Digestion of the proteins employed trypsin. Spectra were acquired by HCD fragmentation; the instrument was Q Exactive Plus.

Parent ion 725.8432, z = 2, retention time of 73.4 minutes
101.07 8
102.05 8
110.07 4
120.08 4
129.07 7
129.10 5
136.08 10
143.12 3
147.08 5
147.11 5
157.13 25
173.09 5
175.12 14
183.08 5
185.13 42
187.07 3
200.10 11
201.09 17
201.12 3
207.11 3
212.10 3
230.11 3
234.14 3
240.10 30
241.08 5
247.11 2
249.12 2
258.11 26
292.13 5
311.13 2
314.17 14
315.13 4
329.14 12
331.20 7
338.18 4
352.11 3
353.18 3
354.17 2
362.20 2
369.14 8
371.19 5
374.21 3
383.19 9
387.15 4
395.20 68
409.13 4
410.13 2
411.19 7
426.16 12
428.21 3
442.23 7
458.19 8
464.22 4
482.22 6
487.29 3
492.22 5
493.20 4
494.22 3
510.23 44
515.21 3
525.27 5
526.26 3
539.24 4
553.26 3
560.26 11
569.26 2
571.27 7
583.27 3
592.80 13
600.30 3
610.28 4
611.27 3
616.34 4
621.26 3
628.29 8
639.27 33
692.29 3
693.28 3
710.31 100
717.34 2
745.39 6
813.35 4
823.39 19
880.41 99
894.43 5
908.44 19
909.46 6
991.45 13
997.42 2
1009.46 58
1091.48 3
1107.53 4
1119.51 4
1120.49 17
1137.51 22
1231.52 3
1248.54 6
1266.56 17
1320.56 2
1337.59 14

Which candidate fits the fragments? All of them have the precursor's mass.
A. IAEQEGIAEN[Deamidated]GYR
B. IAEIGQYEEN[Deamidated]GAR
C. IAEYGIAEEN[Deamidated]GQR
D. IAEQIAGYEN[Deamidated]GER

IAEQEGIAEN[Deamidated]GYR, listed as A. b and y ions with a match: 18 for A, 7 for B, 8 for C and 9 for D.

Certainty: very strong
Labelled peaks: y1 +R 175.12; y2 +Y 338.18; y3 +G 395.20; y4 +N[Deamidated] 510.23; y5 +E 639.27; y6 +A 710.31; y7 +I 823.39; y8 +G 880.41; y9 +E 1009.46; y10 +Q 1137.51; y10++ 569.26; y11 +E 1266.56; y12 +A 1337.59; b2 +IA 185.13; b3 +E 314.17; b4 +Q 442.23; b5 +E 571.27; b6 +G 628.29; y4-H2O 492.22; y4-NH3 493.20; y5-H2O 621.26; y6-H2O 692.29; y6-NH3 693.28; y9-H2O 991.45; y10-H2O 1119.51; y10-NH3 1120.49; y10-H2O++ 560.26; y11-H2O 1248.54; y12-NH3 1320.56; b5-H2O 553.26; b6-H2O 610.28; b6-NH3 611.27; a2 157.13; a6 600.30; int AE-CO 173.09; int AE-H2O 183.08; int EG 187.07; int AE 201.09; int EQ-CO 230.11; int EQ-H2O 240.10; int EQ 258.11; int AEQ-H2O 311.13; int QEG 315.13; int AEQ 329.14; int EQE-H2O 369.14; int EGIA 371.19; int EQE 387.15; int QEGI 428.21; int AEQE 458.19; Imm-Q 101.07; Imm-E 102.05; Imm-Y 136.08